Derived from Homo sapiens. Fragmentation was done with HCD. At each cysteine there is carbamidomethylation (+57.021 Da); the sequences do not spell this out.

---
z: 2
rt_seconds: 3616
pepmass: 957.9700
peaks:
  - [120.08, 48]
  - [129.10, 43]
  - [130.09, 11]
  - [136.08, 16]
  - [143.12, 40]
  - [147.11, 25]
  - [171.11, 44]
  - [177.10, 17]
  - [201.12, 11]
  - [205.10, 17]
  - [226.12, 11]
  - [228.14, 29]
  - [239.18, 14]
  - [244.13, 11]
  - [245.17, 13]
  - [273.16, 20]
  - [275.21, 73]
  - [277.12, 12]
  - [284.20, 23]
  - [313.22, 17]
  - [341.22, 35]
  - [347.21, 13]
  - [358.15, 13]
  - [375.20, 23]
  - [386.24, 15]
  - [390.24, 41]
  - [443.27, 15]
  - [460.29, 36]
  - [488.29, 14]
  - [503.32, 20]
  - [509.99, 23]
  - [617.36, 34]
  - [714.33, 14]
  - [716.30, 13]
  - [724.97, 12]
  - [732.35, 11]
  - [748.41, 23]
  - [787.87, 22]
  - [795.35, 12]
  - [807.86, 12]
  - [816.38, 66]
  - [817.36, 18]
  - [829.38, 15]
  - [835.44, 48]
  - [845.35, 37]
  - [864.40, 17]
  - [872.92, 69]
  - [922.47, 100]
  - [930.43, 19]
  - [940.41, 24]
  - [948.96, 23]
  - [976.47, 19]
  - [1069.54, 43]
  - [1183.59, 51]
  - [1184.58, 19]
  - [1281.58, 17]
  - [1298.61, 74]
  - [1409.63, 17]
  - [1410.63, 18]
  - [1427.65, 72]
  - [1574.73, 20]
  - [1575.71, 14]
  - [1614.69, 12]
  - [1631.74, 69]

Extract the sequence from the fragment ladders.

At charge 2+, a precursor m/z of 957.9700 gives a neutral mass of 1913.925 Da.

y series, read from the C-terminus, beginning at water plus a proton (19.018):
y1 147.11: +128.09 = K
y2 275.21: +128.10 = K
y3 390.24: +115.03 = D
y4 503.32: +113.08 = L/I
y5 617.36: +114.04 = N
y6 748.41: +131.05 = M
y7 835.44: +87.03 = S
y8 922.47: +87.03 = S
y9 1069.54: +147.07 = F
y10 1183.59: +114.05 = N
y11 1298.61: +115.02 = D
y12 1427.65: +129.04 = E
y13 1574.73: +147.08 = F
y14 1631.74: +57.01 = G
Mass difference, last y ion to MH+: 283.19 = unidentified residues

b series (read from the N-terminus; start 1.007, a proton):
b2 171.11: +170.10 = a mass that would fit A + V, or G + L/I
b3 284.20: +113.09 = L/I
b4 341.22: +57.02 = G
b5 488.29: +147.07 = F
b7 732.35: +244.06 = a mass that would fit D + E

Partial sequence: {170.10}LGFEDNFSSMNLDKK. Any L could be I.

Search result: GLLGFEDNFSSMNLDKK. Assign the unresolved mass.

- GL: calculated 170.106, observed 170.10
The peptide's calculated mass is 1913.919 Da.

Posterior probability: 0.99
What each peak is: 120.08 is F immonium | 129.10 is y(1)-H2O | 130.09 is y(1)-NH3 | 143.12 is a(2) | 147.11 is y(1) | 171.11 is b(2) | 177.10 is int(GF-CO) | 205.10 is int(GF) | 228.14 is int(NL) | 244.13 is int(DK) | 275.21 is y(2) | 277.12 is int(FE) | 284.20 is b(3) | 313.22 is a(4) | 341.22 is b(4) | 390.24 is y(3) | 460.29 is a(5) | 488.29 is b(5) | 503.32 is y(4) | 617.36 is y(5) | 714.33 is y(12)^2 | 732.35 is b(7) | 748.41 is y(6) | 787.87 is y(13)^2 | 807.86 is y(14)-NH3^2 | 816.38 is y(14)^2 | 829.38 is b(8)-NH3 | 835.44 is y(7) | 864.40 is y(15)-NH3^2 | 872.92 is y(15)^2 | 922.47 is y(8) | 948.96 is p-H2O^2 | 1069.54 is y(9) | 1183.59 is y(10) | 1281.58 is y(11)-NH3 | 1298.61 is y(11) | 1410.63 is y(12)-NH3 | 1427.65 is y(12) | 1574.73 is y(13) | 1631.74 is y(14)